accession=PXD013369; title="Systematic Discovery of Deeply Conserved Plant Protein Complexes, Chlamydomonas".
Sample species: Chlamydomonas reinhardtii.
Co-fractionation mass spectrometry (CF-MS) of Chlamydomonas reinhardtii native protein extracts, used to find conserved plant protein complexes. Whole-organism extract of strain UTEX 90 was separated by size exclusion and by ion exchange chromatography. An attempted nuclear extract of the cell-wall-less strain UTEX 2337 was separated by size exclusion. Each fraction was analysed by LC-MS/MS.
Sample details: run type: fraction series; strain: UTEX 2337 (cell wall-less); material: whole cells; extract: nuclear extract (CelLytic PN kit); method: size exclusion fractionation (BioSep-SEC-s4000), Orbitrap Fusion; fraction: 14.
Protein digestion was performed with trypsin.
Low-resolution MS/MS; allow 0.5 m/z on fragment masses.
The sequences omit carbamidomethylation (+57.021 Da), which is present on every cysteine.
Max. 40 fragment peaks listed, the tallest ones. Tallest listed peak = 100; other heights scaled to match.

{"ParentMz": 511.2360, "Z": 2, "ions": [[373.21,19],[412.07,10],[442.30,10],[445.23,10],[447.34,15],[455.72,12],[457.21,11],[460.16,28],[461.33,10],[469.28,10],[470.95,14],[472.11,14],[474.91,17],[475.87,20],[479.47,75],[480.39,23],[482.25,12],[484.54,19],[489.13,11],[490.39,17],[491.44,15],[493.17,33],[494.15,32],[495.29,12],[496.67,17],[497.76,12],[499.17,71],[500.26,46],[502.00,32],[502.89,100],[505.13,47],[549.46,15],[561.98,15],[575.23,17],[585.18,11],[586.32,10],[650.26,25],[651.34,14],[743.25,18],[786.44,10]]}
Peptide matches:
  LGEM[Oxidation]DSPTR - very likely
Calculated monoisotopic mass: 1020.4546 Da | Error: +2.8 ppm | Backbone bonds with an ion: 3 of 8 | Neutral mass: 1020.457 Da
Annotation:
373.21 → y3
447.34 → b4
460.16 → y4
461.33 → y4 13C
502.00 → precursor-H2O++
575.23 → y5